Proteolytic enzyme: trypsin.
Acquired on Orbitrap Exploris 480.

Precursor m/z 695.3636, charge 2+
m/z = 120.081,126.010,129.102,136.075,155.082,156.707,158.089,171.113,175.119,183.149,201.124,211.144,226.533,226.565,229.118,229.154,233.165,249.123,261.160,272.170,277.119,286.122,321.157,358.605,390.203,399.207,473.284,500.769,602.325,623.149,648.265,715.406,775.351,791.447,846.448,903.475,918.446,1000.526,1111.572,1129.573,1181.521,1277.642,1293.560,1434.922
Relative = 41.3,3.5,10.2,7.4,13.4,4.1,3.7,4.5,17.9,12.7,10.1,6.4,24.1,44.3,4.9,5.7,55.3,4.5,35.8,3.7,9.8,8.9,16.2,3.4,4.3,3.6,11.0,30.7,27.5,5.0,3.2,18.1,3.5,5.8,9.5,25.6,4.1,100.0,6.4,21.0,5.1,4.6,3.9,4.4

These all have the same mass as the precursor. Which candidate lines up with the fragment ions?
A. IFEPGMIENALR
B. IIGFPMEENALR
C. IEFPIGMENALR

A, IFEPGMIENALR. Matching the b and y ions to the spectrum gives 11 for A, 3 for B and 7 for C.

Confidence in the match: very high, 99%
Matched peaks: 175.119 [y1]; 473.284 [y4]; 602.325 [y5]; 715.406 [y6]; 846.448 [y7]; 903.475 [y8]; 1000.526 [y9]; 500.769 [y9^2]; 1129.573 [y10]; 261.160 [b2]; 390.203 [b3]; 158.089 [y1-NH3]; 1111.572 [y10-H2O]; 233.165 [a2]; 155.082 [internal-PG]; 249.123 [internal-FE-CO]; 277.119 [internal-FE]; 286.122 [internal-PGM]; 399.207 [internal-PGMI]; 120.081 [immonium F]